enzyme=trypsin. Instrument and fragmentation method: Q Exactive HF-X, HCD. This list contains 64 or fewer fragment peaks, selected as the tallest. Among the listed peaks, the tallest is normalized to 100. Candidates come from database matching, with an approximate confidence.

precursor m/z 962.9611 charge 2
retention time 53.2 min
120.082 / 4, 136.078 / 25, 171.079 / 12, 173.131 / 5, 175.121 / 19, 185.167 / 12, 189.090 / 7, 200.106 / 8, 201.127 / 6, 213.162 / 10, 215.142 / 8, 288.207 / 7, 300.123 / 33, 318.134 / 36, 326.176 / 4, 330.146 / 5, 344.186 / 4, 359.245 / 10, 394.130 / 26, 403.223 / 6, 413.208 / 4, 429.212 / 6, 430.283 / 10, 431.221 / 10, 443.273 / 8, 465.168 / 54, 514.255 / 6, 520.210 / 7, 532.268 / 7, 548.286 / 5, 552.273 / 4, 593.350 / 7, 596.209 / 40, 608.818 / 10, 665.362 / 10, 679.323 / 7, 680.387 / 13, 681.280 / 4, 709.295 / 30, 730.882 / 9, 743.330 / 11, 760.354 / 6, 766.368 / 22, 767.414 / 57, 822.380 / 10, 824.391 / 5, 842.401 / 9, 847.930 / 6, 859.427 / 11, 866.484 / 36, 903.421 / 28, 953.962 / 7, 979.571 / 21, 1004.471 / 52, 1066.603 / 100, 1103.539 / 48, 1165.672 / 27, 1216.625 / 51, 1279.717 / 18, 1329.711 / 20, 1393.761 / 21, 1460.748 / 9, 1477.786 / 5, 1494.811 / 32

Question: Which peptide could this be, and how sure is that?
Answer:
* DDYAMIIVTHSMSQASR - near certain

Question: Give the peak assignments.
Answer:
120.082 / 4 none, 136.078 / 25 Imm-Y, 171.079 / 12 none, 173.131 / 5 internal VT-CO, 175.121 / 19 y_1, 185.167 / 12 internal IV-CO, 189.090 / 7 none, 200.106 / 8 internal QA, 201.127 / 6 internal VT, 213.162 / 10 internal IV, 215.142 / 8 none, 288.207 / 7 none, 300.123 / 33 none, 318.134 / 36 none, 326.176 / 4 none, 330.146 / 5 none, 344.186 / 4 none, 359.245 / 10 none, 394.130 / 26 b_3, 403.223 / 6 none, 413.208 / 4 none, 429.212 / 6 none, 430.283 / 10 none, 431.221 / 10 none, 443.273 / 8 none, 465.168 / 54 b_4, 514.255 / 6 none, 520.210 / 7 none, 532.268 / 7 none, 548.286 / 5 y_5, 552.273 / 4 y_10^2+, 593.350 / 7 none, 596.209 / 40 b_5, 608.818 / 10 y_11^2+, 665.362 / 10 y_12^2+, 679.323 / 7 y_6, 680.387 / 13 none, 681.280 / 4 none, 709.295 / 30 b_6, 730.882 / 9 y_13^2+, 743.330 / 11 none, 760.354 / 6 none, 766.368 / 22 y_7, 767.414 / 57 none, 822.380 / 10 b_7, 824.391 / 5 none, 842.401 / 9 none, 847.930 / 6 y_15^2+, 859.427 / 11 none, 866.484 / 36 none, 903.421 / 28 y_8, 953.962 / 7 precursor-H2O^2+, 979.571 / 21 none, 1004.471 / 52 y_9, 1066.603 / 100 none, 1103.539 / 48 y_10, 1165.672 / 27 none, 1216.625 / 51 y_11, 1279.717 / 18 none, 1329.711 / 20 y_12, 1393.761 / 21 none, 1460.748 / 9 y_13, 1477.786 / 5 none, 1494.811 / 32 none
Probable second peptide in the scan: STEITNNVSLVSSYAAIR [z=2] - b_2 189.090, y_2 288.207, b_3 318.134, y_3 359.245, y_4 430.283, b_4 431.221, b_5 532.268, y_5 593.350, b_7 760.354, y_7 767.414, b_8 859.427, y_8 866.484, y_9 979.571, y_10 1066.603, y_11 1165.672, y_12 1279.717, y_13 1393.761, y_14 1494.811